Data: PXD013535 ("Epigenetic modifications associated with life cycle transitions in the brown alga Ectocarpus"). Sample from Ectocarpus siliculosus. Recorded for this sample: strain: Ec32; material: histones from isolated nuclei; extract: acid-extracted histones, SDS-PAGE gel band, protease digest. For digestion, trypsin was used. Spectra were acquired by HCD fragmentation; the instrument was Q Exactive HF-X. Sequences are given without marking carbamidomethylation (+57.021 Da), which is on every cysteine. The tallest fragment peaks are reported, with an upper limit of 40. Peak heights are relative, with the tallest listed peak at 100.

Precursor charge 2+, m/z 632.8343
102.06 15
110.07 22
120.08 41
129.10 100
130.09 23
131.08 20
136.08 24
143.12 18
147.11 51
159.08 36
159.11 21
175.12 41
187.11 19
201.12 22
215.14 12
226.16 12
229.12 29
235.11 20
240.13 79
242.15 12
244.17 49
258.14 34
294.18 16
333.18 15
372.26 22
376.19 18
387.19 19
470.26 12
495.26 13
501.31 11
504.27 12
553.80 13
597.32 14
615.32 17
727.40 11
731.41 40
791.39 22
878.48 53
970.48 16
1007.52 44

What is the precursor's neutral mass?
By the relation M = (m/z − 1.00728) × 2, M is 1263.654 Da.

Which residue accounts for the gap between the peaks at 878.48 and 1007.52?
They sit 129.04 apart, and that matches glutamate (E) (residue mass 129.04).

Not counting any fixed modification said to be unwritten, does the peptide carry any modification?
No, none.

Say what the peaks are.
129.10: y1-H2O | 240.13: b3-H2O | 878.48: y7 | 147.11: y1 | 244.17: y2 | 1007.52: y8 | 120.08: imm(F) | 731.41: y6 | 159.08: b2 | 258.14: b3 | 229.12: internal VE | 130.09: y1-NH3 | 372.26: y3 | 201.12: internal VE-CO | 159.11: internal SV-CO | 131.08: a2 | 387.19: b4 | 187.11: internal SV | 376.19: internal VEF | 615.32: b6-H2O | 102.06: imm(E) | 597.32: y10++ | 553.80: y9++ | 495.26: y8-H2O++ | 226.16: y2-H2O | 504.27: y8++ | 501.31: y4

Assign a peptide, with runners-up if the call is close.
1. ASVEFVMEKPK: firm, 99%

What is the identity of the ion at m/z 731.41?
The peak at m/z 731.41 is assigned to y6, which represents the last 6 residues (VMEKPK), charge 1+.

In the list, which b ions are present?
b2, b3 and b4.